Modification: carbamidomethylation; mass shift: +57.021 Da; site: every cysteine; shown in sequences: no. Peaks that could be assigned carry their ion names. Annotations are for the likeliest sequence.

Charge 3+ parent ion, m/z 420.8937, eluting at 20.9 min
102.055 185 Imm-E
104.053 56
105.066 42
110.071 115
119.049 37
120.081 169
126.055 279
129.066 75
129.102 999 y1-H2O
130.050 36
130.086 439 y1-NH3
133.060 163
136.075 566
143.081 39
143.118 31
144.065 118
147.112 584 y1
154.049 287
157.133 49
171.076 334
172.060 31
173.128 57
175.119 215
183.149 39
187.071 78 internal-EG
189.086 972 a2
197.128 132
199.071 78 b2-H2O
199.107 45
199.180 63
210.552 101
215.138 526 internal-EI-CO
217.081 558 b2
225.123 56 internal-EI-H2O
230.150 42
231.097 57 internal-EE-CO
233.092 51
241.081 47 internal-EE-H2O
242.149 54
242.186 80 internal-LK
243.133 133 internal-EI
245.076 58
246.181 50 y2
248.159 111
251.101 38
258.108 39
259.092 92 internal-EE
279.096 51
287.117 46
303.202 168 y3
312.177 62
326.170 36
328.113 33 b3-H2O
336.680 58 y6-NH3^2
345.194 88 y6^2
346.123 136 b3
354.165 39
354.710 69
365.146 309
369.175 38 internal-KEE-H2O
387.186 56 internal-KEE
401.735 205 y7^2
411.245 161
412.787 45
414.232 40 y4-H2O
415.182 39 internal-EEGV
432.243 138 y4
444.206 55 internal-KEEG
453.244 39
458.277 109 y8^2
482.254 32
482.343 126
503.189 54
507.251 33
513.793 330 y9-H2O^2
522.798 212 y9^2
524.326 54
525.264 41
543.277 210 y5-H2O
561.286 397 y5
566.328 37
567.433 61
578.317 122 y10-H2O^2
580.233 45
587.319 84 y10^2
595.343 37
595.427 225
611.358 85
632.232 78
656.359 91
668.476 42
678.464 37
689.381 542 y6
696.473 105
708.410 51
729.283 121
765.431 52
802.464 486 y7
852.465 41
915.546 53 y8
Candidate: SEEILKEEGVK (very strong)
Mods: none | Formula: C54H93N13O21 | Theoretical neutral mass: 1259.6609 Da | Mass error: -1.3 ppm | Bond coverage: 10 of 10 | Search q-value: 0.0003 | Protein match: Dihydrolipoyl dehydrogenase (LOC116287806, A0A6P8H1U8) | Protein positions: 407-417 | Residues the ladder does not order: none

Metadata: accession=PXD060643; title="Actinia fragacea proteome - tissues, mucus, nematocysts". Sample organism: Actinia fragacea. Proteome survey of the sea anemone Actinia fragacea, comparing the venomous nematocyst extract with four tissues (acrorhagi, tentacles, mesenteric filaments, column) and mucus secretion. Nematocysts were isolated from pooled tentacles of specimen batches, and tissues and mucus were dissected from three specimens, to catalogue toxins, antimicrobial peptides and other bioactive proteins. SDT lysis with sonication (tissues homogenised), FASP with trypsin digestion, C18 desalting; nano-LC-MS/MS on PepMap C18 column, Q Exactive HF, positive mode, data-dependent top-15 acquisition. Sample details: extract: SDT buffer protein extract, trypsin digest. Proteolytic enzyme: trypsin. Which instrument and fragmentation? Q Exactive HF and HCD.